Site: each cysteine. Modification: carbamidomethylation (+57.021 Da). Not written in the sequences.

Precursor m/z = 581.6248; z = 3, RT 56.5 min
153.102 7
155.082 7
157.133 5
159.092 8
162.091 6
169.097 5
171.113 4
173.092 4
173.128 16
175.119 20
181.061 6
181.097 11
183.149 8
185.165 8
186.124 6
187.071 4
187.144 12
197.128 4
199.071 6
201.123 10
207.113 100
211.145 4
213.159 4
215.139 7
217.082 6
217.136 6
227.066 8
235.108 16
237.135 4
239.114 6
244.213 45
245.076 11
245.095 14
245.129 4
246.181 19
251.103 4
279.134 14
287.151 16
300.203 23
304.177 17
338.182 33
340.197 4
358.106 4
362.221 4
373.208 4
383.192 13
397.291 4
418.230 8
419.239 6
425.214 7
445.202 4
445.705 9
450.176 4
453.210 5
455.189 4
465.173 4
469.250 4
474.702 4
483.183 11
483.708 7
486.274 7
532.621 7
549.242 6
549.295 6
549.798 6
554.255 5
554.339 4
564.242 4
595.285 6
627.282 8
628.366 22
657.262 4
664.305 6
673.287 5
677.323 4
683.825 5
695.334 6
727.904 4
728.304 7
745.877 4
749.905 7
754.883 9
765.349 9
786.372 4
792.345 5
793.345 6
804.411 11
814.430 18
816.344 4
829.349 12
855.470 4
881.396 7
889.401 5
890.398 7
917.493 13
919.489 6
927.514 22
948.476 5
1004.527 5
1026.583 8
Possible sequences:
1) SFEDTHVIGEPIGDVK - fairly confident
Calculated mass: 1741.8523 Da
Mass error: +0.2 ppm
Explained intensity: 31%
Backbone bonds with an ion: 7 of 15
Source protein: ribose-phosphate diphosphokinase (EHI_035650, C4LXZ5)
Position in protein: 217-232
Species: Entamoeba histolytica
Precursor neutral mass: 1741.853 Da
Order not fixed by the main ion series: S1-F2, E3-H6, G9-E10, P11-I12, G13-D14, V15-K16
Identified fragments:
  246.18 y2
  418.23 y4
  628.37 y6
  814.43 y8
  927.51 y9
  1026.58 y10
  754.88 y14^2
  235.11 b2
  745.88 y14-18^2
  207.11 a2
  338.18 THV internal
  383.19 PIGD internal
  453.21 DTHV internal
  483.18 EDTH internal

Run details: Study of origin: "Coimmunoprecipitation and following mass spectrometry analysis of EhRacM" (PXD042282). Organism(s): Entamoeba histolytica HM-1:IMSS. Experimental condition: strain: HM-1:IMSS; material: trophozoites; genotype: empty vector (pEhEx-HA mock); treatment: DSP crosslinking; medium: BIS medium; extract: anti-HA co-immunoprecipitation eluate. The protease used was trypsin. These spectra were measured on Orbitrap Fusion Lumos.